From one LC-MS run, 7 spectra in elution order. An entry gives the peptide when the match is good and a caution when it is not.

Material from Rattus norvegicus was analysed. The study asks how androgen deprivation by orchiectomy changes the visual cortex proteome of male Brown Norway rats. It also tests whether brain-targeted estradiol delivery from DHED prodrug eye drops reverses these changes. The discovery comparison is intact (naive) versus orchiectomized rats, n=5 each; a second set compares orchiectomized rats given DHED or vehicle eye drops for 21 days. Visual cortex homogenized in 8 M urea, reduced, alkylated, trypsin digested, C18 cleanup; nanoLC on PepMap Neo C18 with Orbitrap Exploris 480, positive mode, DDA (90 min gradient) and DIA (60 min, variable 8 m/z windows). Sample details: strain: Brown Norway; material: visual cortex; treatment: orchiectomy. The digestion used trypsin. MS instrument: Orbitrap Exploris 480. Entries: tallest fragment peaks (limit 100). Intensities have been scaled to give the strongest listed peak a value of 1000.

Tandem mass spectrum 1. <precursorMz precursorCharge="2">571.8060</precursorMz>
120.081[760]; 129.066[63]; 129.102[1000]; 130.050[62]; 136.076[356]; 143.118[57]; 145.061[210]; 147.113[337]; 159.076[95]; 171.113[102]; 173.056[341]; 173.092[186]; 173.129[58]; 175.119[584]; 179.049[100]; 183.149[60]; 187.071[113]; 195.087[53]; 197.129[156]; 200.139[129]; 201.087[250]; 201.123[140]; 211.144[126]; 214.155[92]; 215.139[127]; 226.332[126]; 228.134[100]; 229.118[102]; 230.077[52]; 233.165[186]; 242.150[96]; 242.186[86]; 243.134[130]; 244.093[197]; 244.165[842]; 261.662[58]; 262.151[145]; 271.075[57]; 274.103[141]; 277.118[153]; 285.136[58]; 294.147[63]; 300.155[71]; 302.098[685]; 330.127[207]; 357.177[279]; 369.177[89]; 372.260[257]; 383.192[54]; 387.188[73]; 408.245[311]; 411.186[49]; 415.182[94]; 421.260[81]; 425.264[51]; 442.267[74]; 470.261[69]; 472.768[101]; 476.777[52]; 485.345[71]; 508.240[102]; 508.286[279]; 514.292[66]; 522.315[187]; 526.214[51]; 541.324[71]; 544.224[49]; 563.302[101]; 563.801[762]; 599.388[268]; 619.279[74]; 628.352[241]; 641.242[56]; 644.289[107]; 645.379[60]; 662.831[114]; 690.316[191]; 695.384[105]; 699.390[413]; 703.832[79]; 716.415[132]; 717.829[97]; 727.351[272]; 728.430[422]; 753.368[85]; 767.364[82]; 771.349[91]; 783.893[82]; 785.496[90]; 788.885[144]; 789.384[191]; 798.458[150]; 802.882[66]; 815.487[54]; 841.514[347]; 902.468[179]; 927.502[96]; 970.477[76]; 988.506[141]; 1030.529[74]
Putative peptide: N[Deamidated]GELENIKPK
Reliability: 99%
Other candidates: n/a
Theoretical neutral mass: 1141.5979 Da | Matched intensity: 35% | Taxon: Rattus norvegicus
Ions assigned:
y1	147.11
y2	244.17
y3	372.26
y4	485.35
y5	599.39
y6	728.43
y7	841.51
y7++	421.26
y9++	514.29
b2	173.06
b3	302.10
b4	415.18
b5	544.22
b7	771.35
y1-H2O	129.10
y8-H2O++	476.78
b5-H2O	526.21
b6-NH3	641.24
a2	145.06
a3	274.10
a4	387.19
int GEL	300.16
int LEN	357.18
int LENI	470.26

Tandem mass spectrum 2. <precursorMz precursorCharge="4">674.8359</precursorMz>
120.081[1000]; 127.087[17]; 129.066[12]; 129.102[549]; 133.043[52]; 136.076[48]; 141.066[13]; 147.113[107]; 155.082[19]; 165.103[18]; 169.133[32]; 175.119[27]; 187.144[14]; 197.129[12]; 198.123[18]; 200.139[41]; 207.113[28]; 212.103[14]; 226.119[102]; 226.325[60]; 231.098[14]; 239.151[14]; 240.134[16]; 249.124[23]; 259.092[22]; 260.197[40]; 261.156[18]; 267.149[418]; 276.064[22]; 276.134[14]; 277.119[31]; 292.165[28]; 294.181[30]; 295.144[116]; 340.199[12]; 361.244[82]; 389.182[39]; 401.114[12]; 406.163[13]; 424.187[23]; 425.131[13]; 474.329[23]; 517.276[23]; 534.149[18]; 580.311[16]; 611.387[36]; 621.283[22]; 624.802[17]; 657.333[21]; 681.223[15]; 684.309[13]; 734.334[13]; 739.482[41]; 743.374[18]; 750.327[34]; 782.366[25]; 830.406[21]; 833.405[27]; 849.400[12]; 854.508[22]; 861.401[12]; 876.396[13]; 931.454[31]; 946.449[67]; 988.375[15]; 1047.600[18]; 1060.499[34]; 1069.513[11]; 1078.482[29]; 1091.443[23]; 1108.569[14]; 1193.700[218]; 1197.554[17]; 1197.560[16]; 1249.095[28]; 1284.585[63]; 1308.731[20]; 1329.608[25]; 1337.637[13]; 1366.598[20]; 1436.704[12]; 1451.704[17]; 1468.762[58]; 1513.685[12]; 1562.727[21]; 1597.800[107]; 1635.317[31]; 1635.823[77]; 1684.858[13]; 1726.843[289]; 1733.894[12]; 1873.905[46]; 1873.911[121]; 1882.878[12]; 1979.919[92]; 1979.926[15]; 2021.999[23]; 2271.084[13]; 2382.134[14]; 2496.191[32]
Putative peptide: AKPQYKPPDDKMVHETSYSAQFK as its M+1 isotope
Reliability: 98%
Other candidates: n/a
Theoretical neutral mass: 2694.3112 Da | Matched intensity: 42% | Taxon: Rattus norvegicus
Ions assigned:
y1	147.11
y2	294.18
y5	580.31
y6	743.37
y7	830.41
y8	931.45
y9	1060.50
y10	1197.55
y16	1882.88
y17	1979.92
y19	2271.08
y21	2496.19
y21++++	624.80
b2	200.14
b14	1635.82
y1-H2O	129.10
y20-NH3	2382.13
int PQY	389.18
int KPQY	517.28
imm. F	120.08
imm. Y	136.08

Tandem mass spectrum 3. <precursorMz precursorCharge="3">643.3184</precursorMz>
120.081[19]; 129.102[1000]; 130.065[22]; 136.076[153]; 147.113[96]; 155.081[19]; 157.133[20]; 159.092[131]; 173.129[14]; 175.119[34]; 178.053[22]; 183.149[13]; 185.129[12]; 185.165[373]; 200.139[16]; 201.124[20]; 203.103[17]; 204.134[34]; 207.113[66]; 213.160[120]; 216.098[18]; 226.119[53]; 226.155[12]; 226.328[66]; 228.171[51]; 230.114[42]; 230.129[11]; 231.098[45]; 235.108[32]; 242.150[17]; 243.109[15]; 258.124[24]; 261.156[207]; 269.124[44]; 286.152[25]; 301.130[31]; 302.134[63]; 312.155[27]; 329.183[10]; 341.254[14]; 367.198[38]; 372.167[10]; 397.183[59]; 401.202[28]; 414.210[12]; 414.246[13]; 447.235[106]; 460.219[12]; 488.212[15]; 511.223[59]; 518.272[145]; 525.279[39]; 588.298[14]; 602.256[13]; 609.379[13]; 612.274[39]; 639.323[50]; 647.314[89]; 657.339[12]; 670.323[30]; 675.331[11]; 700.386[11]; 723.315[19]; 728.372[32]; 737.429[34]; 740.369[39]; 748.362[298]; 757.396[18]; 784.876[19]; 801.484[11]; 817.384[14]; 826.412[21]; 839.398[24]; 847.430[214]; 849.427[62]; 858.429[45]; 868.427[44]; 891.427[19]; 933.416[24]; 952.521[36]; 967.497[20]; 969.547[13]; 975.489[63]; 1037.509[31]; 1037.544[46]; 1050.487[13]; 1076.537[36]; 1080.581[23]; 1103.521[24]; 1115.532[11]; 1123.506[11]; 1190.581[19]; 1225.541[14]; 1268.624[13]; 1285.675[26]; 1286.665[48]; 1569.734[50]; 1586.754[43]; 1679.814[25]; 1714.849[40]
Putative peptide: AYVKEHYPNGVCTVYGK
Reliability: 90%
Other candidates: n/a
Theoretical neutral mass: 1926.9298 Da | Matched intensity: 29% | Taxon: Rattus norvegicus
Ions assigned:
y1	147.11
y2	204.13
y3	367.20
y6	670.32
y8	826.41
y10	1037.51
b2	235.11
b6	728.37
b7	891.43
y1-H2O	129.10
a2	207.11
imm. Y	136.08

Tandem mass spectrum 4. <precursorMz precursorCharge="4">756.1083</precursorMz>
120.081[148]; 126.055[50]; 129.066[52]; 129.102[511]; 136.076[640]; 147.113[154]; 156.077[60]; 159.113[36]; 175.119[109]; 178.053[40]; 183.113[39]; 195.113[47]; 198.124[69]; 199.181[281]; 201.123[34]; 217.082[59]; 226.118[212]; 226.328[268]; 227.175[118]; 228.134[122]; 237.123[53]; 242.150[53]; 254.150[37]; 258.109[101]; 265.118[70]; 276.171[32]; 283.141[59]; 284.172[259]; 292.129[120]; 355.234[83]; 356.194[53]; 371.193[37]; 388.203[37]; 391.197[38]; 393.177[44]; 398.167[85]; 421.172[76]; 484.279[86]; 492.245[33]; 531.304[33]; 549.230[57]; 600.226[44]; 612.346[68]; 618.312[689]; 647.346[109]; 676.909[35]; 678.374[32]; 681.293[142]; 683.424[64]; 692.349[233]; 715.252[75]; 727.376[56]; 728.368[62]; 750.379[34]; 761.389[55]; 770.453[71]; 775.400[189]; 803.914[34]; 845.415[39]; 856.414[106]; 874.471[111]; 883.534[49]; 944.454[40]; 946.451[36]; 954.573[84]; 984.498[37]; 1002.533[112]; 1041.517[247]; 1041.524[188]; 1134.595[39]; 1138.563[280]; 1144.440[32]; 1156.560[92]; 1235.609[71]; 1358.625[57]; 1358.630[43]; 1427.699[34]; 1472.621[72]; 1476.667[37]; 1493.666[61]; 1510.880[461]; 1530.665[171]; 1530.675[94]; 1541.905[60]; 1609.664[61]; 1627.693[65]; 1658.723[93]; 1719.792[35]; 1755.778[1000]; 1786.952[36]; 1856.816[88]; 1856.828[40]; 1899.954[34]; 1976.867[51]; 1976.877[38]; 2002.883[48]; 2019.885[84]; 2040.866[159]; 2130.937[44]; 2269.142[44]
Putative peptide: ILQEYQVQYTPQGDSDDGKEN[Deamidated]QTVHK
Reliability: 95%
Other candidates: n/a
Theoretical neutral mass: 3020.3999 Da | Matched intensity: 55% | Taxon: Rattus norvegicus
Ions assigned:
y1	147.11
y2	284.17
y5	612.35
y6	727.38
y7	856.41
y9	1041.52
y10	1156.56
y12	1358.63
y14	1530.67
y15	1658.72
y16	1755.78
y17	1856.83
y18	2019.89
b2	227.18
b3	355.23
b4	484.28
b5	647.35
b6	775.40
b7	874.47
b8	1002.53
y1-H2O	129.10
y19-NH3	2130.94
a2	199.18
int TV-H2O	183.11
int PQ-CO	198.12
int TV	201.12
int PQ	226.12
int QV	228.13
int YT-CO	237.12
int LQ	242.15
int QE	258.11
int YT	265.12
int PQG	283.14
int YQ	292.13
int QVQ	356.19
int LQE	371.19
int YQV	391.20
int QYT	393.18
int PQGD	398.17
int QEY	421.17
int VQYT	492.25
int QEYQ	549.23
int PQGDSD	600.23
imm. Y	136.08

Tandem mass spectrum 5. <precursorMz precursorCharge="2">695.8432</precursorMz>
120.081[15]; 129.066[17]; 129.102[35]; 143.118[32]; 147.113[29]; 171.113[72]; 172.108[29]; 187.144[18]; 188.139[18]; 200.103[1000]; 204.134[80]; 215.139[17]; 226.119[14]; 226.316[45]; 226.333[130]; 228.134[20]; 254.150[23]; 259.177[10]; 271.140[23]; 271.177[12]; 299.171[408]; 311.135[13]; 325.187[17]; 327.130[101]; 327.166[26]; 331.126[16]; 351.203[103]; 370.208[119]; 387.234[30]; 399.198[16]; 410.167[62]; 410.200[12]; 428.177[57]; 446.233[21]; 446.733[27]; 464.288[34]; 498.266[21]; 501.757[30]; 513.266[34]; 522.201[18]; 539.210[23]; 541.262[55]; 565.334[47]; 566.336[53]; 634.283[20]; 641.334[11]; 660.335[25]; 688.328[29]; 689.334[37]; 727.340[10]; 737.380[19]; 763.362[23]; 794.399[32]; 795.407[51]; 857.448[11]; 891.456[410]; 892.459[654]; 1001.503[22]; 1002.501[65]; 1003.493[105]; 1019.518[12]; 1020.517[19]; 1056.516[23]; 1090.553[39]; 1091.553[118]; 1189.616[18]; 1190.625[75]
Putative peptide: AEVAQPGGDTIFGK as its M+1 isotope
Reliability: 40%
Other candidates: AEVAQ[Deamidated]PGGDTIFGK 5%; something else 55%
A deamidated peptide is hard to tell from a heavier isotope of the unmodified one.
Ions assigned (first sequence):
y1	147.11
y2	204.13
y3	351.20
y4	464.29
y5	565.33
y7	737.38
y8	794.40
y9	891.46
y9++	446.23
y10	1019.52
y11	1090.55
y12	1189.62
y1-H2O	129.10
y10-H2O	1001.50
int VAQ	299.17
int PGGD	327.13
int GGDT	331.13
int PGGDT	428.18
int PGGDTI	541.26
imm. F	120.08
y9++ isotope	446.73
y5 isotope	566.34
y8 isotope	795.41
y9 isotope	892.46
y10-H2O isotope	1002.50
y10 isotope	1020.52
y11 isotope	1091.55
y12 isotope	1190.63

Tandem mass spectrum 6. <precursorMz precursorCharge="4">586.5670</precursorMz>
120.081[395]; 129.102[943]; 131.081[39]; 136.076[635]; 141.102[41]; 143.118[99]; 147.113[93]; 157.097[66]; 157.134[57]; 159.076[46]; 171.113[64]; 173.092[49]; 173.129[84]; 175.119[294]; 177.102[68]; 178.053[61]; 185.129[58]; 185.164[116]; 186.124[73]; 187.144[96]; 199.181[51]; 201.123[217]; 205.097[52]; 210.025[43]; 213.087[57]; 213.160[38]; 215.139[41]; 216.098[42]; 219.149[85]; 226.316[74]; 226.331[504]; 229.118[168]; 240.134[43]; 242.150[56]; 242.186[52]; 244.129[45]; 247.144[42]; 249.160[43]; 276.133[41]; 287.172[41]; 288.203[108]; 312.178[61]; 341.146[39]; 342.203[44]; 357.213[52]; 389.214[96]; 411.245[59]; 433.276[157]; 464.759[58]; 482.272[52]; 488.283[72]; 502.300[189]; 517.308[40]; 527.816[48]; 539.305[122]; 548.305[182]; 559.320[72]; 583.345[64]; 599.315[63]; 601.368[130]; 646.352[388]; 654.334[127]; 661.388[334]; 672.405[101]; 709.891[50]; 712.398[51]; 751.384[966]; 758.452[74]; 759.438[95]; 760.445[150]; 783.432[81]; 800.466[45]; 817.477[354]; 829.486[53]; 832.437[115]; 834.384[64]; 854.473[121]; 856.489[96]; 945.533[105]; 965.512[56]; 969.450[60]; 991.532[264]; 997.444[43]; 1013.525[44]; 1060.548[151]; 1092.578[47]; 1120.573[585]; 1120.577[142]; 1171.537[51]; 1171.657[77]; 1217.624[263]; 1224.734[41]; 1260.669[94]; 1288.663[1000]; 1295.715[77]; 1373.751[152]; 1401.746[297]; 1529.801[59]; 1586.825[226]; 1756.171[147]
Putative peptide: LKDIDKQYVGFATLPN[Deamidated]QVHR
Reliability: 90%
Other candidates: n/a
Theoretical neutral mass: 2342.2383 Da | Matched intensity: 21% | Taxon: Rattus norvegicus
Ions assigned:
y1	175.12
y2	312.18
y3	411.25
y4	539.31
y5	654.33
y6	751.38
y8	965.51
b2	242.19
b3	357.21
int GFA	276.13
int PN[Deamidated]Q	341.15
imm. F	120.08
imm. Y	136.08

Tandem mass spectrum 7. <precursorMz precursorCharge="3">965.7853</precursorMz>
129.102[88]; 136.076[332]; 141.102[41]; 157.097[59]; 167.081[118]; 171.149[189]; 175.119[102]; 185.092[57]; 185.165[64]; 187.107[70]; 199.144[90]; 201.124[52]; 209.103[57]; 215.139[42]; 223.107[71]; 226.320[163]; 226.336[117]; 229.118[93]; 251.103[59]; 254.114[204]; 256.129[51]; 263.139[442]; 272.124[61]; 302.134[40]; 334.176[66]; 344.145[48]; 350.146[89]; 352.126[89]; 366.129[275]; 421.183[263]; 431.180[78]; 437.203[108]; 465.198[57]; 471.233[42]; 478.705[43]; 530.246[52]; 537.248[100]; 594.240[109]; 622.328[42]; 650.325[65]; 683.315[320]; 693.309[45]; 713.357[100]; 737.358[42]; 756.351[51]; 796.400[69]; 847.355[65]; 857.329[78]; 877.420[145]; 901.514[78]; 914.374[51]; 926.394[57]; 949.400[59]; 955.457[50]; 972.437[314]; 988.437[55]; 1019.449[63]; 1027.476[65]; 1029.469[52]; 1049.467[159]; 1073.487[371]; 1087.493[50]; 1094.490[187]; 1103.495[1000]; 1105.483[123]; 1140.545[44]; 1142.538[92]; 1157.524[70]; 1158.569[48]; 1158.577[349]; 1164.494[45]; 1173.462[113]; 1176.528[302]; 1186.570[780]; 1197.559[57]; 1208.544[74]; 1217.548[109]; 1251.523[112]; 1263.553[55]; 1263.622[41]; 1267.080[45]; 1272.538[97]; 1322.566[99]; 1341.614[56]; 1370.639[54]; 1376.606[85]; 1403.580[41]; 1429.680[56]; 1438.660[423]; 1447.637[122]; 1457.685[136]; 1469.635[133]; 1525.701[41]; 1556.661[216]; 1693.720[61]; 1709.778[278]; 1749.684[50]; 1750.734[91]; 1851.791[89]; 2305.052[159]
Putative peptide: VVGGREN[Deamidated]GSDTLPSSPGSGDQTLPDHAPF
Reliability: 95%
Other candidates: n/a
Theoretical neutral mass: 2894.3319 Da | Matched intensity: 39% | Taxon: Rattus norvegicus
Ions assigned:
y2	263.14
y3	334.18
y4	471.23
y6	683.32
y7	796.40
y11	1197.56
y13	1341.61
y14	1438.66
y15	1525.70
y17	1709.78
b2	199.14
b7	713.36
b10	972.44
b11	1073.49
b11++	537.25
b12	1186.57
b15	1457.69
a2	171.15
a12	1158.58
int PSS-H2O	254.11
int PSS	272.12
int PDH	350.15
int PDHA	421.18